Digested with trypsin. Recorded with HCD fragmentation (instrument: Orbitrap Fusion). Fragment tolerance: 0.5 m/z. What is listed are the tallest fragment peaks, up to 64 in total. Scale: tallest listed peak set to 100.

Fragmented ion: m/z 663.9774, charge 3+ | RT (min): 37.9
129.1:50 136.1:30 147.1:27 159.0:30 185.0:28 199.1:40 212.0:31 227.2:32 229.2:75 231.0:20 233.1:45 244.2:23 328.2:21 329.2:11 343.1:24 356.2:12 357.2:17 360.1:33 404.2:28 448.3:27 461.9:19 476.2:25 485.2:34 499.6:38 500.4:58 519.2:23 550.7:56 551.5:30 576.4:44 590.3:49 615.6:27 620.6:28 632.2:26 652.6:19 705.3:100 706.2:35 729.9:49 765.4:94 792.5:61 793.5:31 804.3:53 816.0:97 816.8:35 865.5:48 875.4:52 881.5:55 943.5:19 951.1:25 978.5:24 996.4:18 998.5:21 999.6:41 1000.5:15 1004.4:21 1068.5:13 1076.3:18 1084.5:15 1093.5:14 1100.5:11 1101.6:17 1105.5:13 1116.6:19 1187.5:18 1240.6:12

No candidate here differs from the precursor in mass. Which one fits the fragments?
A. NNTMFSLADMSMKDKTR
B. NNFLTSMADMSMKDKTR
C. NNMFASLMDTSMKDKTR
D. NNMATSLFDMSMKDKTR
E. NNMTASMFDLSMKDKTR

E; NNMTASMFDLSMKDKTR. b and y ions matched in the spectrum: 8 for A, 8 for B, 8 for C, 10 for D and 14 for E.

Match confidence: confident
Annotation: 816.0 [y14(2+)], 765.4 [y13(2+)], 229.2 [b2], 881.5 [y15(2+)], 729.9 [y12(2+)], 865.5 [y7], 360.1 [b3], 404.2 [y3], 343.1 [b3-17], 978.5 [y8], 519.2 [y4], 1093.5 [y9], 1240.6 [y10]